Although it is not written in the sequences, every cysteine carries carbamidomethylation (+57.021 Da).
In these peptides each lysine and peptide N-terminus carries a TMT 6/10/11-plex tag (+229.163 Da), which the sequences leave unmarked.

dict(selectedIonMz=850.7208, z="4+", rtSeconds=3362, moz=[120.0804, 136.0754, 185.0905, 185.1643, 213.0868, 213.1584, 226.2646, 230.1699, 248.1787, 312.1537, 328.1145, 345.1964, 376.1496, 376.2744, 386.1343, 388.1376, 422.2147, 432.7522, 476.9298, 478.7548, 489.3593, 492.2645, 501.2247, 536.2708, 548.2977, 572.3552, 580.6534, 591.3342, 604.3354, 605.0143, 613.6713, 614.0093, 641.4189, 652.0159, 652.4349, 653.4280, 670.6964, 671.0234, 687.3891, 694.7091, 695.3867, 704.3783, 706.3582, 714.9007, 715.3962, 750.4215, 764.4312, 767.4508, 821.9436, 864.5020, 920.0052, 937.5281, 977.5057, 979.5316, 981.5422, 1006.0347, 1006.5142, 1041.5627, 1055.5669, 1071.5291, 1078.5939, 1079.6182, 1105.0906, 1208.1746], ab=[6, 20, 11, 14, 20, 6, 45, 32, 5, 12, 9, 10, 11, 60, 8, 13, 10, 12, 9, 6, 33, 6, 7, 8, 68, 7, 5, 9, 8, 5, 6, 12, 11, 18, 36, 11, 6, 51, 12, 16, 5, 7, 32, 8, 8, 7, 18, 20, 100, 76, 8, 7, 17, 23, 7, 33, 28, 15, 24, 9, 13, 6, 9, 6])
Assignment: DFVDHLDKVDPVDGVVLVDPDYLK
Probability: 99%
Mods: only the fixed ones
Elemental formula: C148[13C]12H250N31[15N]3O46
Theoretical neutral mass: 3398.8582 Da
Bonds covered: 22 of 23
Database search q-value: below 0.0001
From protein: Beta-arrestin-2 (ARRB2, P32121)
Species: Homo sapiens
Order not shown by the fragments: D21-Y22
Labelled peaks:
imm. F: 120.08
imm. Y: 136.08
internal DP-CO: 185.09
internal VL-CO: 185.16
internal DP: 213.09
internal VL: 213.16
whole tag: 230.17
internal VDP: 312.15
internal DPD: 328.11
b1: 345.20
internal PDY: 376.15
y1: 376.27
b5++: 422.21
y5++: 432.75
b8+++: 476.93
b6++: 478.75
y2: 489.36
b2: 492.26
b7++: 536.27
b10+++: 548.30
b11+++: 580.65
b3: 591.33
b12+++: 613.67
b12+++ 13C: 614.01
b13+++: 652.02
b14+++: 671.02
internal DKVD: 687.39
b4: 706.36
b8++: 714.90
b8++ 13C: 715.40
y4-NH3: 750.42
b9++: 764.43
y4: 767.45
b10++: 821.94
y5: 864.50
b12++: 920.01
b13++: 977.51
y6: 979.53
b14++: 1006.03
b15++: 1055.57
b7: 1071.53
y7: 1078.59
b16++: 1105.09

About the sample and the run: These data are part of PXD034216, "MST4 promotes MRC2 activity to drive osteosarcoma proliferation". In terms of species, the sample is from Homo sapiens. Conditions of this sample: strain: SaOS-2; material: osteosarcoma cells; tmt mix: MST4 overexpression and empty vector control, three replicates each. enzyme=trypsin. The fragmentation method was HCD, and the measurements were made on Orbitrap Fusion.